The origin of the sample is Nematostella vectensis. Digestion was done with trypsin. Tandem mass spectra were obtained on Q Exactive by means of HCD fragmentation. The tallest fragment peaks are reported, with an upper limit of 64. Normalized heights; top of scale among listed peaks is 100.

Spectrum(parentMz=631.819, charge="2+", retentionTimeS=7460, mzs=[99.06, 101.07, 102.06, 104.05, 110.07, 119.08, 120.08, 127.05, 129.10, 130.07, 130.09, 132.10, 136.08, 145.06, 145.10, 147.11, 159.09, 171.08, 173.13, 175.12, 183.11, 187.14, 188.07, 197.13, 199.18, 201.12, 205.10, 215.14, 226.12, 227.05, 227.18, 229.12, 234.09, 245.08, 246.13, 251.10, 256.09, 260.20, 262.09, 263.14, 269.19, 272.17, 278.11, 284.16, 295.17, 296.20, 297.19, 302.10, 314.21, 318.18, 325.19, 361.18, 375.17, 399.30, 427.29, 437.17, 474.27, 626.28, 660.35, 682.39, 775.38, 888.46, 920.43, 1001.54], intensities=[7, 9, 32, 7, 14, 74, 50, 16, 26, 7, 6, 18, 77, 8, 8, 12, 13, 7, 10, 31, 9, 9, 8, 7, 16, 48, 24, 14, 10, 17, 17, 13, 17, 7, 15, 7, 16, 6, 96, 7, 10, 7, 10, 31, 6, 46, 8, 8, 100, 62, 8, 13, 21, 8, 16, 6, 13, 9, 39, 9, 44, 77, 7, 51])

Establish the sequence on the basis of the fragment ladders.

A precursor at m/z 631.819 with charge 2+ means a neutral mass of 1261.623 Da.

The y ladder begins at 19.018 (water plus a proton) and is read from the C-terminus:
y1 175.12: +156.10 = R
y(n) 361.18: +186.06 = possibly W, or A + D, or E + G
y(n) 474.27: +113.09 = L/I
y(n) 660.35: +186.08 = W
y(n) 775.38: +115.03 = D
y(n) 888.46: +113.08 = L/I
y(n) 1001.54: +113.08 = L/I
Subtract the last y ion from the whole peptide (MH+): 261.09 = possibly C(+57.02) + T, or M(+15.99) + N

The b ladder begins at 1.007 (a proton) and is read from the N-terminus:
b2 262.09: +261.08 = possibly C(+57.02) + T, or M(+15.99) + N
b3 375.17: +113.08 = L/I

That gives [261.08]LLDWL[186.06]R; these steps do not settle the rest. Any L could be I.

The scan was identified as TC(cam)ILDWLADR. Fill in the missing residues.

TC(cam) weighs 261.078, for the gap of 261.08.
AD weighs 186.064, for the gap of 186.06.
The whole peptide comes to 1261.613 Da, against 1261.623 measured.

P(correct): 99%
Peak annotations: immonium W 159.09; y1 175.12; a2 234.09; b2 262.09; y3 361.18; b3 375.17; y4 474.27; y5 660.35; y6 775.38; y7 888.46; y8 1001.54